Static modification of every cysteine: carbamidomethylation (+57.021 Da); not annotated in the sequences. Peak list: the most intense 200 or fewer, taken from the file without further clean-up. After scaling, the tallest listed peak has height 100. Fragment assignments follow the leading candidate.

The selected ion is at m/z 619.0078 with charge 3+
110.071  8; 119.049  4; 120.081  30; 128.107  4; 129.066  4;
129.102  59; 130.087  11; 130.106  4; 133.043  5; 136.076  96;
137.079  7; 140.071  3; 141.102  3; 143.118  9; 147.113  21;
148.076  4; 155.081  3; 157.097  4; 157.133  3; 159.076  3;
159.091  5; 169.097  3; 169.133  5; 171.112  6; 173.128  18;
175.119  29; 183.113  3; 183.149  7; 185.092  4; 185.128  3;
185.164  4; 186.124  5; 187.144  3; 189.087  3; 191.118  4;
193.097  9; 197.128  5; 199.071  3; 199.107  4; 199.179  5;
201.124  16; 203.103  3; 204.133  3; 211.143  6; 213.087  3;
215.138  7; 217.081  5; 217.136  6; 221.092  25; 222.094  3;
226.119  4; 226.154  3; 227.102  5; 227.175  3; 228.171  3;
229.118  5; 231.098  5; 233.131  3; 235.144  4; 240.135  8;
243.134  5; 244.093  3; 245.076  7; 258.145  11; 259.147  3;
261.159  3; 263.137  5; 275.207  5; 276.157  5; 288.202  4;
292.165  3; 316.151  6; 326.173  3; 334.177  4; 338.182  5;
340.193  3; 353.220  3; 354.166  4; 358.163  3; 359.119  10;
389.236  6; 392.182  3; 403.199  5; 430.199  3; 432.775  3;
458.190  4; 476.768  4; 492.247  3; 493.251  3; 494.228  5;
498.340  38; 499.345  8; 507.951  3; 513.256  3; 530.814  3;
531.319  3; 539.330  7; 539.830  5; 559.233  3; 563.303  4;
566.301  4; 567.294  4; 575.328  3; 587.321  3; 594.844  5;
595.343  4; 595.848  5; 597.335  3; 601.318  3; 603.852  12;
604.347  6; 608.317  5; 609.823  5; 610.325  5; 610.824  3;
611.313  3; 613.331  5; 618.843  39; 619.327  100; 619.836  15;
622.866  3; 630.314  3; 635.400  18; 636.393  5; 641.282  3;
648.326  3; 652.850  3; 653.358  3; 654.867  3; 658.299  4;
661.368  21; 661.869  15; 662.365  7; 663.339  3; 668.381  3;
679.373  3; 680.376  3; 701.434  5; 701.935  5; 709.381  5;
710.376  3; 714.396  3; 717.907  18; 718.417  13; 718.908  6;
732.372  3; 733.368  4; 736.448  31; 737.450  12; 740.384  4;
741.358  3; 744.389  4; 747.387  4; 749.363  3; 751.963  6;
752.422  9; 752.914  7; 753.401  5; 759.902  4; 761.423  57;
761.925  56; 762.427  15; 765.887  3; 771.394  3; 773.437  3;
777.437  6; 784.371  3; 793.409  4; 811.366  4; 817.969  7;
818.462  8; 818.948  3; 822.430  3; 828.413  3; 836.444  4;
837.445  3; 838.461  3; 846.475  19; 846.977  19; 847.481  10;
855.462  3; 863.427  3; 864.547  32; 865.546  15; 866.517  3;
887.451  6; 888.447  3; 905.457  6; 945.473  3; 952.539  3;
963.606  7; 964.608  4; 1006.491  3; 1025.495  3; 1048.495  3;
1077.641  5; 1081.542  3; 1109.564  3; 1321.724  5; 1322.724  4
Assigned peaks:
H immonium	110.071
Y immonium	136.076
Y immonium isotope	137.079
int. GI-CO	143.118
int. GI	171.112
int. IS-CO	173.128
y1	175.119
int. IS-H2O	183.113
int. PL-CO	183.149
a2	193.097
int. LI-CO	199.179
int. IS	201.124
int. PL	211.143
int. DE-CO	217.081
b2	221.092
b2 isotope	222.094
int. LI	227.175
int. VK	228.171
int. LD	229.118
int. GIS-H2O	240.135
int. EN	244.093
int. DE	245.076
int. GIS	258.145
int. GIS isotope	259.147
y2	288.202
int. SLD	316.151
b3	334.177
int. LDE	358.163
int. DEN	359.119
b4-H2O	403.199
y7 2+	432.775
int. DENV	458.190
y4	498.340
y4 isotope	499.345
y13 3+	507.951
y9-NH3 2+	530.814
y9-NH3 2+ isotope	531.319
y9 2+	539.330
y9 2+ isotope	539.830
y10-H2O 2+	594.844
y10-H2O 2+ isotope	595.343
y10-H2O 2+ 2nd isotope	595.848
y10 2+	603.852
parent-NH3 3+	613.331
y5	635.400
y11-NH3 2+	652.850
y11 2+	661.368
y11 2+ isotope	661.869
y11 2+ 2nd isotope	662.365
y12 2+	717.907
y6	736.448
y6 isotope	737.450
y13-H2O 2+	752.422
y13-NH3 2+	752.914
y13 2+	761.423
y13 2+ isotope	761.925
y13 2+ 2nd isotope	762.427
y14 2+	817.969
y15 2+	846.475
y15 2+ isotope	846.977
y15 2+ 2nd isotope	847.481
y7	864.547
y7 isotope	865.546
y8	963.606
y8 isotope	964.608
y9	1077.641
y11	1321.724
y11 isotope	1322.724
Candidate sequences:
1. YGISLDENVKTHPLIR [99%]
Mods: none
Chemical formula: C83H135N23O25
Calculated monoisotopic mass: 1853.9999 Da
Share of listed intensity explained: 52%
Bonds covered: 14 of 15
Observed mass: 1854.002 Da
Residues the ladder does not order: P13-L14

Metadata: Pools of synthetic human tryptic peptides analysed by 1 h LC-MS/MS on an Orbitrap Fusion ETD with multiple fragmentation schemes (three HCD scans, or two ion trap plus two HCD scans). Conditions of this sample: run type: standard. Method used for fragmentation: HCD. Origin: chemical peptide synthesis.